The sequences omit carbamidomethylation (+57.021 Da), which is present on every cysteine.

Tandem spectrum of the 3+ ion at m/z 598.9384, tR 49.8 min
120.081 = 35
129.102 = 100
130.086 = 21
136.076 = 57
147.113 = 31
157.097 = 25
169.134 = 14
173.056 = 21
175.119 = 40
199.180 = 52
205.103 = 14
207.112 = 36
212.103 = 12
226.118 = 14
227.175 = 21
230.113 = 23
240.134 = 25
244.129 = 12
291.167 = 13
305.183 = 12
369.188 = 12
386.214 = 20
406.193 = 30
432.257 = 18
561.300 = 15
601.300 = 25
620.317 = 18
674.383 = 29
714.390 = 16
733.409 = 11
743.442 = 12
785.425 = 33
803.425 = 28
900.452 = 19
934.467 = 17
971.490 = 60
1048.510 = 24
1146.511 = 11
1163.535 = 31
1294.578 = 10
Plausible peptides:
- DGVGATMDNMELEKER, firm, 99%
Modifications: none; Molecular formula: C71H119N21O29S2; Matched intensity: 29%; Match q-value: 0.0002; Taxon: Treponema denticola; Precursor neutral mass: 1793.793 Da; Order taken from the database: D1-G2, V3-T6, K14-E15
Fragment annotation: 173.056 is b2, 175.119 is y1, 212.103 is int GAT-H2O, 230.113 is int GAT, 244.129 is a3, 432.257 is y3, 561.300 is y4, 674.383 is y5, 803.425 is y6, 934.467 is y7, 1048.510 is y8, 1146.511 is y9-NH3, 1163.535 is y9, 1294.578 is y10

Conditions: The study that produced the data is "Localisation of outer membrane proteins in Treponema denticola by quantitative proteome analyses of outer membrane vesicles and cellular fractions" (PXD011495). Derived from Treponema denticola ATCC 35405. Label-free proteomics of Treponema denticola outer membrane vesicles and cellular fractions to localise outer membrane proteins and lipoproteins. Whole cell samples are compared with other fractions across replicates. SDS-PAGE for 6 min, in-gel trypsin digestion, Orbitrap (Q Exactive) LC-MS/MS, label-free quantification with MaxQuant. The sample: strain: ATCC 35405. The digestion used trypsin. Analysis was carried out on Q Exactive.